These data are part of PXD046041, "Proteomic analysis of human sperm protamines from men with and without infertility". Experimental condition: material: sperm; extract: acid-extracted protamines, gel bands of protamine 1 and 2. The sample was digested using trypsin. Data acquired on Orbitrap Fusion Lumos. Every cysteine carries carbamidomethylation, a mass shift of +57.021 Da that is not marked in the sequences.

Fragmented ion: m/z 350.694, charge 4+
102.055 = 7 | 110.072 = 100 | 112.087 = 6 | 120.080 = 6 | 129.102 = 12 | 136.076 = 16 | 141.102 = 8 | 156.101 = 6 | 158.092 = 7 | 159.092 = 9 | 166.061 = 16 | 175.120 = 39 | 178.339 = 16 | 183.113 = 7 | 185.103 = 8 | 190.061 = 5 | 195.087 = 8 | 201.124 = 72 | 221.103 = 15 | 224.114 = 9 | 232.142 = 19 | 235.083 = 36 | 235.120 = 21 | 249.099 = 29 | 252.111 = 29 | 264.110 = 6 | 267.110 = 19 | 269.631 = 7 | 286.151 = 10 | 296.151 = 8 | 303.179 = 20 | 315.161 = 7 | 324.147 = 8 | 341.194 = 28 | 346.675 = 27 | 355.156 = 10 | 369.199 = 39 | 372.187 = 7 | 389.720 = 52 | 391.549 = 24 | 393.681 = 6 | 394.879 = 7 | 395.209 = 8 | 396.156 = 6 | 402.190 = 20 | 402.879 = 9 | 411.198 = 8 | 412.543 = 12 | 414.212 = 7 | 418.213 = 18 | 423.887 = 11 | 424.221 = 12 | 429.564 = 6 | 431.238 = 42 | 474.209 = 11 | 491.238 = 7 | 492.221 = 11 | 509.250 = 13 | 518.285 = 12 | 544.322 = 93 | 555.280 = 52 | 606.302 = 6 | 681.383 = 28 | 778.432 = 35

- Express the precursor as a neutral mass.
  1398.747 Da, obtained as 4 × (m/z − 1.00728).

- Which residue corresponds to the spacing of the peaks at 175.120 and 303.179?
  Gap of 128.059 observed, consistent with residue mass 128.059 for glutamine (Q).

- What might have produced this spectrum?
  INHGSLPHLQQR
Reliability: confident, 99%

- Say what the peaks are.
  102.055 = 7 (?) | 110.072 = 100 (imm(H)) | 112.087 = 6 (imm(R-NH3)) | 120.080 = 6 (?) | 129.102 = 12 (?) | 136.076 = 16 (?) | 141.102 = 8 (?) | 156.101 = 6 (?) | 158.092 = 7 (y1-NH3) | 159.092 = 9 (?) | 166.061 = 16 (?) | 175.120 = 39 (y1) | 178.339 = 16 (?) | 183.113 = 7 (internal SL-H2O) | 185.103 = 8 (?) | 190.061 = 5 (?) | 195.087 = 8 (internal HG) | 201.124 = 72 (internal SL) | 221.103 = 15 (?) | 224.114 = 9 (internal NH-CO) | 232.142 = 19 (?) | 235.083 = 36 (?) | 235.120 = 21 (internal PH) | 249.099 = 29 (?) | 252.111 = 29 (internal NH) | 264.110 = 6 (?) | 267.110 = 19 (?) | 269.631 = 7 (?) | 286.151 = 10 (b8(3+)) | 296.151 = 8 (?) | 303.179 = 20 (y2) | 315.161 = 7 (?) | 324.147 = 8 (?) | 341.194 = 28 (y5(2+)) | 346.675 = 27 (?) | 355.156 = 10 (?) | 369.199 = 39 (?) | 372.187 = 7 (?) | 389.720 = 52 (y6(2+)) | 391.549 = 24 (y10(3+)) | 393.681 = 6 (?) | 394.879 = 7 (?) | 395.209 = 8 (?) | 396.156 = 6 (?) | 402.190 = 20 (?) | 402.879 = 9 (?) | 411.198 = 8 (?) | 412.543 = 12 (?) | 414.212 = 7 (y3-NH3) | 418.213 = 18 (?) | 423.887 = 11 (?) | 424.221 = 12 (?) | 429.564 = 6 (y11(3+)) | 431.238 = 42 (y3) | 474.209 = 11 (?) | 491.238 = 7 (b5-H2O) | 492.221 = 11 (b5-NH3) | 509.250 = 13 (b5) | 518.285 = 12 (y9(2+)) | 544.322 = 93 (y4) | 555.280 = 52 (?) | 606.302 = 6 (?) | 681.383 = 28 (y5) | 778.432 = 35 (y6)

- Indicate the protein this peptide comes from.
  V-set and immunoglobulin domain-containing protein 8 (VSIG8, P0DPA2), residues 85 to 96.